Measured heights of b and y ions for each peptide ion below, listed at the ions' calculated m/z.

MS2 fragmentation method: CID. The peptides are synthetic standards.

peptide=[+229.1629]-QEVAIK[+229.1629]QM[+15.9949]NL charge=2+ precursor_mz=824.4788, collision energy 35
358.229 23 b(1)
487.271 64 b(2)
531.813 5 y(7)^2+
564.363 23 b(6)^2+
581.347 5 y(8)^2+
586.340 55 b(3)
628.392 45 b(7)^2+
657.377 68 b(4)
701.910 55 b(8)^2+
758.932 100 b(9)^2+
770.461 50 b(5)
878.497 36 y(5)
991.581 18 y(6)
1062.618 77 y(7)
1127.719 14 b(6)
1161.686 27 y(8)
1255.777 5 b(7)
1290.729 18 y(9)

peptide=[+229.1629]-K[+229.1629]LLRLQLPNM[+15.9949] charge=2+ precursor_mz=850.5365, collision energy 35
280.096 2 y(2)
377.149 20 y(3)
444.242 6 y(7)^2+
490.233 6 y(4)
500.784 1 y(8)^2+
541.894 3 b(5)^2+
557.326 5 y(9)^2+
587.428 19 b(1)
605.924 40 b(6)^2+
618.292 4 y(5)
662.466 52 b(7)^2+
700.512 10 b(2)
710.992 37 b(8)^2+
731.376 7 y(6)
768.013 100 b(9)^2+
813.596 15 b(3)
887.477 6 y(7)
969.697 8 b(4)
1000.561 6 y(8)
1082.781 8 b(5)
1113.645 8 y(9)
1210.840 17 b(6)
1323.924 61 b(7)
1420.977 2 b(8)
1535.020 6 b(9)

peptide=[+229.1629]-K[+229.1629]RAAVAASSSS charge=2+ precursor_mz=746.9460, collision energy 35
280.114 4 y(3)
438.183 1 y(5)
492.840 21 b(5)^2+
528.358 27 b(6)^2+
563.877 48 b(7)^2+
587.428 8 b(1)
607.393 42 b(8)^2+
650.909 61 b(9)^2+
679.326 18 y(8)
694.425 100 b(10)^2+
814.566 5 b(3)
885.603 6 b(4)
906.464 9 y(10)
984.672 6 b(5)
1055.709 9 b(6)
1126.746 5 b(7)
1213.778 2 b(8)
1300.810 5 b(9)